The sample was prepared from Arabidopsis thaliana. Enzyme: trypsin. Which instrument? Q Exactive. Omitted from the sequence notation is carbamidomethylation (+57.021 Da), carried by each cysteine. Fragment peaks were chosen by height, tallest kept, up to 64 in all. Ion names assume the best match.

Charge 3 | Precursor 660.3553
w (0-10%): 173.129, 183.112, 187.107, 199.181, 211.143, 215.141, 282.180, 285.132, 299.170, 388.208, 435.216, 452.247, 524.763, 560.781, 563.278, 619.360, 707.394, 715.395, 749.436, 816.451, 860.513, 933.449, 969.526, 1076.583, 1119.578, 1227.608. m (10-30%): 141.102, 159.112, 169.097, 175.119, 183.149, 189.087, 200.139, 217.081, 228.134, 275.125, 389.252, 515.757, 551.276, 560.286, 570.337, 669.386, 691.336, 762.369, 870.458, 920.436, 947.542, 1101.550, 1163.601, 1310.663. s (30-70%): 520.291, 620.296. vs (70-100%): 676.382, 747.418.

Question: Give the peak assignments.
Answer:
y1 175.12
y3 389.25
y4 520.29
y5 619.36
y6 676.38
y7 747.42
y8 860.51
y9 947.54
y10 1076.58
y11 1163.60
y12 1310.66
b2 169.10
b3 282.18
b6 669.39
b7 816.45
b8²⁺ 452.25
b10 1119.58
b10²⁺ 560.29
b10-H2O 1101.55
b10-H2O²⁺ 551.28
a2 141.10
PI-CO internal 183.15
SE-CO internal 189.09
PI internal 211.14
TI internal 215.14
SE internal 217.08
HH internal 275.13
IHH internal 388.21

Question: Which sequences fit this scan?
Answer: APIIHHFSESIAGVMTIR, 99%
Probably co-isolated: NIAIGGVQEEVYHPNALR (3+), giving b2 228.13, b3 299.17, y5 570.34, y6 707.39, y7 870.46, y8 969.53, y10 1227.61